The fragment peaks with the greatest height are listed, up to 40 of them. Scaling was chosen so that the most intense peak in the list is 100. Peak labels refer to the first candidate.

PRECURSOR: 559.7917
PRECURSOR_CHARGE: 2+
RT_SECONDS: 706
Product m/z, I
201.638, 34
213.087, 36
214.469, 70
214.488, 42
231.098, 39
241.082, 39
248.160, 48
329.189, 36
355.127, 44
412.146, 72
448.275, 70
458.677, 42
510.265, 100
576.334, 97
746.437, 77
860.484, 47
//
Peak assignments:
m/z 248.160: y2
m/z 448.275: y3
m/z 576.334: y4
m/z 746.437: y6
m/z 860.484: y7
m/z 241.082: b2-H2O
m/z 355.127: b3-H2O
m/z 412.146: b4-H2O
m/z 231.098: a2
Candidate sequences:
1. EENGLQK(lac)TK (highly likely)
Modified residues: lactylation on K7
Chemical formula: C46H79N13O19
Monoisotopic mass: 1117.5615 Da
Mass error: +6.5 ppm
Protein match: BRCA1-A complex subunit RAP80 (UIMC1, Q96RL1)
Order not shown by the fragments: G4-L5, T8-K9

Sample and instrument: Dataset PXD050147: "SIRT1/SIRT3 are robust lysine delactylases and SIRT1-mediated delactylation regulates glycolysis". Species: Homo sapiens. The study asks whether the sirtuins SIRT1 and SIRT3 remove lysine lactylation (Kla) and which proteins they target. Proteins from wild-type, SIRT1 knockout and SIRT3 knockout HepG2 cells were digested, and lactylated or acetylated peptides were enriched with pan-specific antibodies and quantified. Sample conditions: strain: HepG2; material: cells; health: hepatoblastoma; genotype: wild type; extract: lysine lactylation peptide enrichment (pan anti-Kla). Cleaved with trypsin. The peptide ions were fragmented by HCD; the mass spectrometer was Q Exactive HF.